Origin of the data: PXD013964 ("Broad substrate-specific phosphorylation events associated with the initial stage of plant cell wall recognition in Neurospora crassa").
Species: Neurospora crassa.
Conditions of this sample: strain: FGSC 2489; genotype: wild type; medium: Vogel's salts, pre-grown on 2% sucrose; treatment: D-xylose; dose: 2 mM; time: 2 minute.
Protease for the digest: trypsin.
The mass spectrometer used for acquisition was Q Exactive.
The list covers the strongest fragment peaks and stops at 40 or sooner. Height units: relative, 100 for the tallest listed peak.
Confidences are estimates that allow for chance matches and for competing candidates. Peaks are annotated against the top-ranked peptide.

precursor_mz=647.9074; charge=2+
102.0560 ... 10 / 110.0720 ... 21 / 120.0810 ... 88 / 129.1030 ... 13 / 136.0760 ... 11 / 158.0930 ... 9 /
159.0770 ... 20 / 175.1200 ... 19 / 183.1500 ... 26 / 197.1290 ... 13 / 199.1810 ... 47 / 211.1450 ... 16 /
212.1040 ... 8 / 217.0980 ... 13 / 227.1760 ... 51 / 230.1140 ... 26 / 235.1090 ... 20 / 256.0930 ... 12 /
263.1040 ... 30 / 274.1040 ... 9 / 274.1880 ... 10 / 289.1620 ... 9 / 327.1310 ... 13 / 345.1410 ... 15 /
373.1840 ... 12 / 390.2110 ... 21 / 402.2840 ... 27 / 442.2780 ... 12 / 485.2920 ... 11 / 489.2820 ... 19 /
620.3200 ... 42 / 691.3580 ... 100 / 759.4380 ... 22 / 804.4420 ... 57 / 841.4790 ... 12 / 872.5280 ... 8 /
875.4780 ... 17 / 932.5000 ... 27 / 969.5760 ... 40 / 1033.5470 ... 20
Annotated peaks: 402.2840 (y3+) | 759.4380 (y6+) | 872.5280 (y7+) | 969.5760 (y8+) | 485.2920 (y8++) | 227.1760 (b2+) | 129.1030 (y1-H2O+) | 199.1810 (a2+) | 102.0560 (imm. E)
Match: IIVPIIEDVRK
Assignment confidence: confident
Modified residues: none
Molecular formula: C60H107N15O16
Mass error: -1.4 ppm
Share of listed intensity explained: 24%
Cleavages seen: 5 of 10
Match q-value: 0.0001
Precursor neutral mass: 1293.800 Da
Residues the ladder does not order: I6-D8, V9-K11